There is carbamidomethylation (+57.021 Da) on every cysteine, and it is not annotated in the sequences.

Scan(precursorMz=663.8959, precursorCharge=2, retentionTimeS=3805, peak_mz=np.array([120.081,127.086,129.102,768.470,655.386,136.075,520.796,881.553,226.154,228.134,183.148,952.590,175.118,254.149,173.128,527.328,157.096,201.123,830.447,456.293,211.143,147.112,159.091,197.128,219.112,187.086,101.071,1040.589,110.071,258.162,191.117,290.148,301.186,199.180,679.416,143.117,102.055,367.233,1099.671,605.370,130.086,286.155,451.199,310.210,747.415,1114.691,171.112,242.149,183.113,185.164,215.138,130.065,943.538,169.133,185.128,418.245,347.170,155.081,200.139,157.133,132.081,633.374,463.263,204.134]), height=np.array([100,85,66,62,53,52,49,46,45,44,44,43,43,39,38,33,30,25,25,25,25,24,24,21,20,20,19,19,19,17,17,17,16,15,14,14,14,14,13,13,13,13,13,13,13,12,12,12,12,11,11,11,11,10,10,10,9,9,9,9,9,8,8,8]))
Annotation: 175.118 is y1 | 456.293 is y4 | 527.328 is y5 | 655.386 is y6 | 768.470 is y7 | 881.553 is y8 | 952.590 is y9 | 157.096 is b2 | 228.134 is b3 | 129.102 is a2 | 200.139 is a3 | 290.148 is AFA internal | 101.071 is immonium Q | 120.081 is immonium F
Peptide: GVAFALIQAPLAR
Confidence: 99%
Chemical formula: C62H103N17O15 | Monoisotopic mass: 1325.7820 Da | Mass error: -3.5 ppm | Backbone bonds with an ion: 9 of 12 | Observed mass: 1325.777 Da | Residues the ladder does not order: G1-V2, P10-A12

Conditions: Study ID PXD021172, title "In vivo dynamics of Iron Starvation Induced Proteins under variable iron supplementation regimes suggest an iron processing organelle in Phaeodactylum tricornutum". Sample species: Phaeodactylum tricornutum. Sample details: material: cells. Cleaved with trypsin. Data were collected on Q Exactive Plus.